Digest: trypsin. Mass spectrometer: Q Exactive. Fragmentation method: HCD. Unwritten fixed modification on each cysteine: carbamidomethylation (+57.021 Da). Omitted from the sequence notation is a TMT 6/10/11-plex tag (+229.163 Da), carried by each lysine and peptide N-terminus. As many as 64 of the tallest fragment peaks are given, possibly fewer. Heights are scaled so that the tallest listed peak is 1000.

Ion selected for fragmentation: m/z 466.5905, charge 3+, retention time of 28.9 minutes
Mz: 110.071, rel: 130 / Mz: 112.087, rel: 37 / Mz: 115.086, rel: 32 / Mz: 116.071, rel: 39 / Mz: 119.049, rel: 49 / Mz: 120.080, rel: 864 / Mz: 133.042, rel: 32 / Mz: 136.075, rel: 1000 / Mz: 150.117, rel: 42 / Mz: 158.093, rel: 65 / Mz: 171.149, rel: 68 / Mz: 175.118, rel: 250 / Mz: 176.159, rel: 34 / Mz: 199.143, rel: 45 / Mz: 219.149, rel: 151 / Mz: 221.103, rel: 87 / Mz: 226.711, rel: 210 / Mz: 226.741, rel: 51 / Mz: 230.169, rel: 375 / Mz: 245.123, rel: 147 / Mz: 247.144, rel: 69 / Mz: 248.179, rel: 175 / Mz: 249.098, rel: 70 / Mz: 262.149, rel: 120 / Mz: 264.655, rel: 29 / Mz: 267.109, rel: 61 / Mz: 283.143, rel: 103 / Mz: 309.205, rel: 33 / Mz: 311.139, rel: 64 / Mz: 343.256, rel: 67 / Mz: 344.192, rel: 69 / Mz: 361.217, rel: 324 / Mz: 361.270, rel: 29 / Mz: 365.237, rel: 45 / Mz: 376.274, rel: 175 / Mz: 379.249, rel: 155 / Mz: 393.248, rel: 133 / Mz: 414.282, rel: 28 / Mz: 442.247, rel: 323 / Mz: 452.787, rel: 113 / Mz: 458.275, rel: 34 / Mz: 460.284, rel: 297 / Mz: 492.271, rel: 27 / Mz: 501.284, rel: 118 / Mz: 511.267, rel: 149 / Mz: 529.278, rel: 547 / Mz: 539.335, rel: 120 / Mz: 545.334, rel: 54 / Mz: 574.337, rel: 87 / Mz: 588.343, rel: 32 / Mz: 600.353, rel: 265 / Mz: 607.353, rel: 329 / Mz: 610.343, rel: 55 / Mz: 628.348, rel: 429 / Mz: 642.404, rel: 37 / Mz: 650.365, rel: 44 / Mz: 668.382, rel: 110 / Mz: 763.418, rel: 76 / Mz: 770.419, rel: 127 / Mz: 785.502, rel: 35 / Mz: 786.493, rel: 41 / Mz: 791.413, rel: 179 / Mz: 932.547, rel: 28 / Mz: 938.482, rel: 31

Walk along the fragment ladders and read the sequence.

The 3+ precursor ion, m/z 466.5905, has neutral mass 1396.750 Da.

The y series goes from the C-terminus, and its starting value is water plus a proton (19.018):
y1 175.118: +156.100 = R
y2 262.149: +87.031 = S
y3 361.217: +99.068 = V
y4 460.284: +99.067 = V
y5 607.353: +147.069 = F
y6 770.419: +163.066 = Y
Subtracting the last y ion from MH+: 627.34 = a gap of unknown composition

Beginning at a proton (1.007), read the b ions from the N-terminus:
b2 442.247: +441.240 = a mass that would fit D + P, after taking off the terminal +229.16
b3 529.278: +87.031 = S
b4 628.348: +99.070 = V
b5 791.413: +163.065 = Y
b6 938.482: +147.069 = F

These singly charged ions give only part of the sequence: [441.240]SVYFVVSR.

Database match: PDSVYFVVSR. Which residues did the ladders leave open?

441.240 Da is (tmt)-PD, whose residues add up to 441.243.
The peptide's calculated mass is 1396.755 Da.

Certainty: very high, 99%
Fragment assignments: 175.118 (y1), 262.149 (y2), 361.217 (y3), 460.284 (y4), 607.353 (y5), 770.419 (y6), 442.247 (b2), 529.278 (b3), 628.348 (b4), 791.413 (b5), 938.482 (b6), 158.093 (y1-NH3), 245.123 (y2-NH3), 344.192 (y3-NH3), 511.267 (b3-H2O), 610.343 (b4-H2O), 501.284 (a3), 600.353 (a4), 763.418 (a5), 171.149 (int VV-CO), 199.143 (int VV), 219.149 (int FV-CO), 247.144 (int FV), 283.143 (int YF-CO), 311.139 (int YF), 112.087 (imm R-NH3), 120.080 (imm F), 136.075 (imm Y), 230.169 (whole tag)